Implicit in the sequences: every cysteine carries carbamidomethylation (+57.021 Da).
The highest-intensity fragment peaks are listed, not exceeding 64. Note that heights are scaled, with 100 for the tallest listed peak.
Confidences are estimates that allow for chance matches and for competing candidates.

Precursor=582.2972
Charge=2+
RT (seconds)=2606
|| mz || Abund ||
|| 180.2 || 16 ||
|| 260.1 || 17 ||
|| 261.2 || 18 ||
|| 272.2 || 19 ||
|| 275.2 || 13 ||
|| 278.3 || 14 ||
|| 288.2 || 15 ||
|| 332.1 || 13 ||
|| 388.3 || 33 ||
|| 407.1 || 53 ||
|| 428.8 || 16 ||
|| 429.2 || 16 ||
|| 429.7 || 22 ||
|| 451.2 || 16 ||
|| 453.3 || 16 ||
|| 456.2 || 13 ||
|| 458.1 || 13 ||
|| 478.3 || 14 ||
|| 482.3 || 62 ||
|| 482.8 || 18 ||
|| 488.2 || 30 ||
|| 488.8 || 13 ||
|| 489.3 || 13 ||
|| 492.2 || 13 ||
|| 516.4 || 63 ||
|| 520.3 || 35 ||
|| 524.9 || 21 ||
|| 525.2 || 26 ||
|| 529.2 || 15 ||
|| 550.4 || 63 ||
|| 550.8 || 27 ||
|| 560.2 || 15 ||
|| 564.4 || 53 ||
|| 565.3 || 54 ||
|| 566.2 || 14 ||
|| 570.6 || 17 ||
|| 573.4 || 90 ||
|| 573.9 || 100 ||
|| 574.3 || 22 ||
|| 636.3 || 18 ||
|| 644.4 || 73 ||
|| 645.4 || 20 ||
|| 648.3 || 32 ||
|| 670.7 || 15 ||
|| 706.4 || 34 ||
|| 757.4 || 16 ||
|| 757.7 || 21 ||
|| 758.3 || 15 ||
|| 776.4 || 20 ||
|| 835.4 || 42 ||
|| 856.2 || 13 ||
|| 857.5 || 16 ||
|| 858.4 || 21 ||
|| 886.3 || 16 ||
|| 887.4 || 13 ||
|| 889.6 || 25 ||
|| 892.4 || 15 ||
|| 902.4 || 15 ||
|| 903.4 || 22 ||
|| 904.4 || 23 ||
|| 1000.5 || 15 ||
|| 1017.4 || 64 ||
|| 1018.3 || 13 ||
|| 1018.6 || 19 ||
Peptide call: MGAM(ox)IQQLQK, 0.98
Modified residues: oxidation on M4
Calculated monoisotopic mass: 1162.5839 Da
Intensity explained: 36%
Cleavages seen: 7 of 9
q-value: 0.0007
Source protein: J domain-containing protein (AB1Y20_005805, A0AB34J317)
Position in protein: 214-223
Organism: Prymnesium parvum
Observed mass: 1162.580 Da
Interpreted peaks: 260.1 -> b3; 275.2 -> y2; 388.3 -> y3; 407.1 -> b4; 516.4 -> y4; 520.3 -> b5; 573.4 -> precursor-H2O++; 644.4 -> y5; 645.4 -> y5 isotope; 648.3 -> b6; 757.4 -> y6; 776.4 -> b7; 889.6 -> b8; 904.4 -> y7; 1000.5 -> b9-NH3; 1017.4 -> b9; 1018.3 -> b9 isotope

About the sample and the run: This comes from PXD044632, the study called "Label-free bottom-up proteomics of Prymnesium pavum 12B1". Sampled organism(s): Prymnesium parvum. Recorded for this sample: strain: 12B1; material: lyophilized cell pellet; extract: tryptic peptides (urea/SDS lysate). Digestion was done with trypsin. Spectra from Orbitrap Fusion, fragmentation method CID. Low-resolution MS/MS; allow 0.5 m/z on fragment masses.